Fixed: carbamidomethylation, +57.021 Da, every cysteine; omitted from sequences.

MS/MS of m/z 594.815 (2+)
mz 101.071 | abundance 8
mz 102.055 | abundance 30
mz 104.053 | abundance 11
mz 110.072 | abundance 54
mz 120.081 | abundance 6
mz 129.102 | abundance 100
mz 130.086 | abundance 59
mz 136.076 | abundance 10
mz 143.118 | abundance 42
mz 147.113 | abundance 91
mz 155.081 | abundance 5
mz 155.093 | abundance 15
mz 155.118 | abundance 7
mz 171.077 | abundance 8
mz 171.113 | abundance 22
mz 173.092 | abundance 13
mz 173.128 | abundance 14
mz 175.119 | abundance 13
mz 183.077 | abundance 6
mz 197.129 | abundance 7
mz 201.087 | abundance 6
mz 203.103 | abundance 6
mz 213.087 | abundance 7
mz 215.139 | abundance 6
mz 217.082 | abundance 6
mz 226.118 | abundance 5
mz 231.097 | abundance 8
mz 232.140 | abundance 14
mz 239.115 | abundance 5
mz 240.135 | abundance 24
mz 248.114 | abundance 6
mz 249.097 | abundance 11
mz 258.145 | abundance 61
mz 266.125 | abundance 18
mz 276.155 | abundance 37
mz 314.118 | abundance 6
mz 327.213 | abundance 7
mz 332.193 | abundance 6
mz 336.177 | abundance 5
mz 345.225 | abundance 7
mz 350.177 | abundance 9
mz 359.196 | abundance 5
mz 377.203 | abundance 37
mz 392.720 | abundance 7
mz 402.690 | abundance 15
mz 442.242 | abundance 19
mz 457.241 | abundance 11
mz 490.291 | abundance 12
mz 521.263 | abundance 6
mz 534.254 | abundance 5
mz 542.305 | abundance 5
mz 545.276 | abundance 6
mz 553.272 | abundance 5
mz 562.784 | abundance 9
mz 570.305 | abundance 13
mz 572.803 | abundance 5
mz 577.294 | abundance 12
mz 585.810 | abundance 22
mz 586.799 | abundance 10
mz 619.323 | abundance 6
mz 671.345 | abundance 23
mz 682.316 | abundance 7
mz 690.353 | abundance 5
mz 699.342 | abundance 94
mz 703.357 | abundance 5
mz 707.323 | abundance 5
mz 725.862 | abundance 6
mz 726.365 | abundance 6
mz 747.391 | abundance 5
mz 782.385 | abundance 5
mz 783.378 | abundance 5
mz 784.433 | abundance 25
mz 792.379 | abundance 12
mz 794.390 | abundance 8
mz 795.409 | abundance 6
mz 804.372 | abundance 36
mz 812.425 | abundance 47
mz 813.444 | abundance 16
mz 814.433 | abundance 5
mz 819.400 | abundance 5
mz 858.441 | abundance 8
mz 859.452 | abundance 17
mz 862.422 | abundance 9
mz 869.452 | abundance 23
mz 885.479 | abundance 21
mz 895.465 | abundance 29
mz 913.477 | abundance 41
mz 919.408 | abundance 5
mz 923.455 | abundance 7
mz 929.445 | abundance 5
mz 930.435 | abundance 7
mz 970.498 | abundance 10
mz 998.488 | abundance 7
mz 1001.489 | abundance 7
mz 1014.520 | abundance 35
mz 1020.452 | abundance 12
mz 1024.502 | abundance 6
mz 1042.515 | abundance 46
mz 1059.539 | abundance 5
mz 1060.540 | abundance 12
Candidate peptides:
  GLRDQELTEK, probability 0.99
Modifications: none
Chemical formula: C49H85N15O19
Matched intensity: 64%
Source protein: MYG1 (DPMN_000785, A0A9D4RSG2)
Residues: 105-114
Order not fixed by the main ion series: G1-L2
Fragment matches: imm. Q at 101.071 | imm. E at 102.055 | y1-18 at 129.102 | y1-17 at 130.086 | a2 at 143.118 | y1 at 147.113 | b2 at 171.113 | internal LT-18 at 197.129 | internal TE-28 at 203.103 | internal TE-18 at 213.087 | internal LT at 215.139 | internal TE at 231.097 | y2-18 at 258.145 | y2 at 276.155 | b3 at 327.213 | b6^2 at 350.177 | y3-18 at 359.196 | y3 at 377.203 | b4 at 442.242 | b8^2 at 457.241 | y4 at 490.291 | a5 at 542.305 | b5-17 at 553.272 | b5 at 570.305 | parent-18^2 at 585.810 | y5 at 619.323 | a6 at 671.345 | b6-17 at 682.316 | b6 at 699.342 | y6 at 747.391 | a7 at 784.433 | b7-17 at 795.409 | b7 at 812.425 | y7 at 862.422 | a8 at 885.479 | b8-18 at 895.465 | b8 at 913.477 | y8-17 at 1001.489 | a9 at 1014.520 | b9-18 at 1024.502 | b9 at 1042.515

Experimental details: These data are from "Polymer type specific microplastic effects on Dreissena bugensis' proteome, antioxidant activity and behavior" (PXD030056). The sample was taken from Dreissena rostriformis bugensis. Recorded for this sample: material: digestive gland. The proteins had been digested by trypsin. The spectra were recorded on Q Exactive HF-X.